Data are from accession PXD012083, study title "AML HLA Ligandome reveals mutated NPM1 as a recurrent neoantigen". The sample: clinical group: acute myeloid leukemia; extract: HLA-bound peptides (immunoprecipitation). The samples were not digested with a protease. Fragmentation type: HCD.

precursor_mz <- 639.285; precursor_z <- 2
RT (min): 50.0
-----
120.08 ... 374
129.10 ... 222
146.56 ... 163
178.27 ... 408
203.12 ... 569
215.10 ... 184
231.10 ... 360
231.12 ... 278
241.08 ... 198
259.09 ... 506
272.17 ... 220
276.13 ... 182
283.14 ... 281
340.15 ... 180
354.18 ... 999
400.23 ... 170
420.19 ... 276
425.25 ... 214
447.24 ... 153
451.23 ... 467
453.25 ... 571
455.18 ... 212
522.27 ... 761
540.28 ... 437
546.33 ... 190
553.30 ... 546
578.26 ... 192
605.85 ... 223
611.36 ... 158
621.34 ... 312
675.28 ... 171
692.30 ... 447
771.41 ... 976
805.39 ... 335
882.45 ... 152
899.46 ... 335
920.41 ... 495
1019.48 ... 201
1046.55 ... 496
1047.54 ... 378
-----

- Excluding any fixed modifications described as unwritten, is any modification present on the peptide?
  Nope.

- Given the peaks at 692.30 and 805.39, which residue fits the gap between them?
  The step is 113.09; leucine or isoleucine (L/I) has residue mass 113.08 and matches it.

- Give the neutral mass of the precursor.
  In daltons, 1276.555, from (m/z − 1.00728) × 2.

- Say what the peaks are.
  - b2, 259.09
- y8, 920.41
- y6, 692.30
- a2, 231.10
- y7, 805.39
- y3, 420.19
- b4-H2O, 455.18
- y9, 1019.48
- b2-H2O, 241.08
- y5, 578.26
- b3-H2O, 340.15
- y6-NH3, 675.28

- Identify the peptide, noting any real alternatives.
  EEVDINGTHTY (prob. 99%)

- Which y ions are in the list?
  y3, y5, y6, y7, y8 and y9.

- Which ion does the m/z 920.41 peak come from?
  At m/z 920.41 the ion is y8, which denotes the last 8 residues (DINGTHTY), charge 1+.

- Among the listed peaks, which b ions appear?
  b2.